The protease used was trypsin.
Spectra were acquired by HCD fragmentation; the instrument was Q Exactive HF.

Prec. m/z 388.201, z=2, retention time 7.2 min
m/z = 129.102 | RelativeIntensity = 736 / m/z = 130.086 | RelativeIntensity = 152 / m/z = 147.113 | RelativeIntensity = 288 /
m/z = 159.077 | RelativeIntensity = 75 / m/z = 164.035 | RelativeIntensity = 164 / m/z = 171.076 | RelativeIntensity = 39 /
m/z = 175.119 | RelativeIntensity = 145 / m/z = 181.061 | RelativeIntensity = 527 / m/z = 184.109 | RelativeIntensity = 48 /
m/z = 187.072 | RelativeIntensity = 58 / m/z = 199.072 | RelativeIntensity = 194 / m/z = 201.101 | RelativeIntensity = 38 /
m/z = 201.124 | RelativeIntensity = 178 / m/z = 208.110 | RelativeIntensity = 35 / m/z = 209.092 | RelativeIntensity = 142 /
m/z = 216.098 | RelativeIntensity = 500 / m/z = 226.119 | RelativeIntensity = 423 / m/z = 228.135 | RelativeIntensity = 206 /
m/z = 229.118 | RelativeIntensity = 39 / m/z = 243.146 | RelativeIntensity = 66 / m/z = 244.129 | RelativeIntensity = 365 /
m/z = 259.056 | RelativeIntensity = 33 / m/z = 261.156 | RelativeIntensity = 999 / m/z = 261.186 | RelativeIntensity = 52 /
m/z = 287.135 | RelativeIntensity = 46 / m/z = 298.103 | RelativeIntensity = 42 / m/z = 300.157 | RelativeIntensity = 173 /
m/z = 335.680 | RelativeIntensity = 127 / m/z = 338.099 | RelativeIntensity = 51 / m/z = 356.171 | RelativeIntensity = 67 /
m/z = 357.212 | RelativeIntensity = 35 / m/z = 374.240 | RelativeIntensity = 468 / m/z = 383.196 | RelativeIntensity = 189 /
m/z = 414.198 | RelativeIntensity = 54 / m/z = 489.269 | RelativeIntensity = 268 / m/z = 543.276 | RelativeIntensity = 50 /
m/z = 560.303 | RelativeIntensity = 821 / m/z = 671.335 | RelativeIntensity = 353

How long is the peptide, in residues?
Length: 7 residues.

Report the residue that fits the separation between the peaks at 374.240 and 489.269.
Gap of 115.029 observed, consistent with residue mass 115.027 for aspartate (D).

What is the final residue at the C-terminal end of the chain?
It is lysine (K).

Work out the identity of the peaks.
| m/z | ion |
|---|---|
| 147.11 | y1 |
| 261.16 | y2 |
| 374.24 | y3 |
| 489.27 | y4 |
| 560.30 | y5 |
| 216.10 | b2 |
| 287.14 | b3 |
| 129.10 | y1-H2O |
| 130.09 | y1-NH3 |
| 243.15 | y2-H2O |
| 244.13 | y2-NH3 |
| 357.21 | y3-NH3 |
| 543.28 | y5-NH3 |
| 671.34 | y6-NH3 |
| 335.68 | y6-H2O++ |
| 199.07 | b2-NH3 |
| 159.08 | internal AD-CO |
| 187.07 | internal AD |
| 201.12 | internal DI-CO |
| 228.14 | internal IN |
| 229.12 | internal DI |
| 300.16 | internal ADI |
| 414.20 | internal ADIN |

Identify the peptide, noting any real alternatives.
  SQADINK	0.99

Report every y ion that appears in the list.
y1, y2, y3, y4 and y5.